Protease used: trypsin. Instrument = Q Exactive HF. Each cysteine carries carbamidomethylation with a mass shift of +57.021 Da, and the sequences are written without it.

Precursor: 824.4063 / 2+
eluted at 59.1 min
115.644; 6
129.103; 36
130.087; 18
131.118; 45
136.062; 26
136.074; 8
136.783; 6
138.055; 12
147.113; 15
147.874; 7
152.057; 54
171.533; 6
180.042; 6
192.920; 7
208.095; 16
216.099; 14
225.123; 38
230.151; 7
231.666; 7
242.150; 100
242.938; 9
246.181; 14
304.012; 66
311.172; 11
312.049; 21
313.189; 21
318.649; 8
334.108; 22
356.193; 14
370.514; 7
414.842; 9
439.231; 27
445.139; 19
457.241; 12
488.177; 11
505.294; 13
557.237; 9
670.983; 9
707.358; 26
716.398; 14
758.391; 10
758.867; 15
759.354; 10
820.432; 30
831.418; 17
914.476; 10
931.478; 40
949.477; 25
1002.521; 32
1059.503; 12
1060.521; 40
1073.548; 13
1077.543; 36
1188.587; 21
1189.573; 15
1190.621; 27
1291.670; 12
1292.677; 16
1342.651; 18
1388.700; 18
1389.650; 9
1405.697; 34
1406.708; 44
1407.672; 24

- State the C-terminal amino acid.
  Lysine (K)

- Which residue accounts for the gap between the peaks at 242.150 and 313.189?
  The gap amounts to 71.039; the matching residue is alanine (A) at residue mass 71.037.

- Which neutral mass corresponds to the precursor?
  The value is 1646.798 Da, the product of (m/z − 1.00728) and 2.

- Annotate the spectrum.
  147.113 [y1] | 246.181 [y2] | 716.398 [y7] | 931.478 [y9] | 1002.521 [y10] | 1073.548 [y11] | 1188.587 [y12] | 242.150 [b2] | 313.189 [b3] | 129.103 [y1-H2O] | 130.087 [y1-NH3] | 457.241 [y9-H2O(2+)] | 1342.651 [y14-CH4SO] | 759.354 [y15-NH3(2+)] | 225.123 [b2-NH3] | 557.237 [b5-H2O] | 334.108 [int(AM[Oxidation]D)]

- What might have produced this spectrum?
  IQAM[Oxidation]DAATNNAGDLVK, 99%

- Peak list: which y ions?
  y1, y2, y7, y9, y10, y11 and y12.